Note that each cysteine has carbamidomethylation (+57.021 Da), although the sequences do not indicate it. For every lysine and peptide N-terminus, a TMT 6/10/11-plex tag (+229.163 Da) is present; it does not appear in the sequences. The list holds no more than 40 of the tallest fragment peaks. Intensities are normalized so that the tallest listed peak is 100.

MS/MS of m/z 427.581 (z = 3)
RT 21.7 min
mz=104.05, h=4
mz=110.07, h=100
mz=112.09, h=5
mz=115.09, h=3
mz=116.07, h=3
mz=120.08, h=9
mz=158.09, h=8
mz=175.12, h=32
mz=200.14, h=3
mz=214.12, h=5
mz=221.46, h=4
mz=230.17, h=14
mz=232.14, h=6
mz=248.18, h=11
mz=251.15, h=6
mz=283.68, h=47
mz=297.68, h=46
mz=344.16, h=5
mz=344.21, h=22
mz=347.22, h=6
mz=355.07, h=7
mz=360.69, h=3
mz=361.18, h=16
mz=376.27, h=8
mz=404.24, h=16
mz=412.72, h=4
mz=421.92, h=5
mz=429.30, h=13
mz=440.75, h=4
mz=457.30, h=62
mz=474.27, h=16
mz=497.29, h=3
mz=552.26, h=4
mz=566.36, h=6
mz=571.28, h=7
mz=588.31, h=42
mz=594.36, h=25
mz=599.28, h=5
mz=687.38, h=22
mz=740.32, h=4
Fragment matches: imm H = 110.07, imm R-NH3 = 112.09, y(1)-NH3 = 158.09, y(1) = 175.12, internal-VN = 214.12, cleaved tag = 230.17, internal-LH = 251.15, b(3)(2+) = 297.68, y(3)-NH3 = 344.16, b(1) = 344.21, b(4)(2+) = 347.22, y(3) = 361.18, b(5)(2+) = 404.24, y(7)(2+) = 412.72, a(2) = 429.30, b(2) = 457.30, y(4) = 474.27, a(3) = 566.36, y(5)-NH3 = 571.28, y(5) = 588.31, b(3) = 594.36, y(6) = 687.38
Peptide candidates:
- NLHVNIGER	very strong
Mods: only the fixed ones | Theoretical neutral mass: 1279.7200 Da | Intensity explained: 78% | Bonds covered: 7 of 8 | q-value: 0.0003 | Protein's organism: Oceanidesulfovibrio marinus | Residues whose order the peaks leave open: G7-E8

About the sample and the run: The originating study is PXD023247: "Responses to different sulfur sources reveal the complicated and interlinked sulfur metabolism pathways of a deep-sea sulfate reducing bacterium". Origin (species): Oceanidesulfovibrio marinus. Recorded for this sample: run type: fraction series; strain: CS1; material: cells. Proteolysis: trypsin. The spectra come from Q Exactive Plus, and fragmentation was by HCD.